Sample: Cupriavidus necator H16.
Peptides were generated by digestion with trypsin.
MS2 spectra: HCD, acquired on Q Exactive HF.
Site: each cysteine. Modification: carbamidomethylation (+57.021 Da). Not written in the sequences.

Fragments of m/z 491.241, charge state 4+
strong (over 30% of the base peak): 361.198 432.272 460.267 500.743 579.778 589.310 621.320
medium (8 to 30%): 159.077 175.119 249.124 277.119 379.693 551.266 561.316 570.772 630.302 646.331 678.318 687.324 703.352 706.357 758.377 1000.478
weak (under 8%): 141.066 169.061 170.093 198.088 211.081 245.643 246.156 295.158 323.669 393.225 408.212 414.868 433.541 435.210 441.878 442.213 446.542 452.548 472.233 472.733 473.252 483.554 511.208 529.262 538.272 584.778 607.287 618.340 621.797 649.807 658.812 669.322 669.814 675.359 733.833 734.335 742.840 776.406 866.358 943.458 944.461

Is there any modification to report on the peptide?
No.

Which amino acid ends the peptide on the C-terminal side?
R = arginine.

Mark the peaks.
- y1, 175.119
- y2, 246.156
- y3, 393.225
- y4++, 245.643
- y5, 621.320
- y6, 758.377
- y6++, 379.693
- y8, 943.458
- y8++, 472.233
- y9, 1000.478
- y9++, 500.743
- y10++, 551.266
- y11++, 579.778
- y12++, 630.302
- y13++, 658.812
- y14++, 687.324
- b3, 361.198
- b4, 460.267
- b5, 589.310
- b5++, 295.158
- b6, 646.331
- b6++, 323.669
- b7, 703.352
- y4-NH3, 473.252
- y7-NH3++, 435.210
- y11-H2O++, 570.772
- y13-H2O++, 649.807
- y14-H2O++, 678.318
- y15-H2O++, 742.840
- b10-H2O, 944.461
- b10-H2O++, 472.733
- a4, 432.272
- a5, 561.316
- a6, 618.340
- a7, 675.359
- internal GT-H2O, 141.066
- internal GT, 159.077

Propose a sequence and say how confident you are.
#1 RFGVEGGTGTGGQHMPFAR | confident

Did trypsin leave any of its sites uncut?
The missed-cleavage count is 1, with no cut after R1.

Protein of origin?
Endoribonuclease (H16_B1208, Q0K1X6), residues 5 to 23.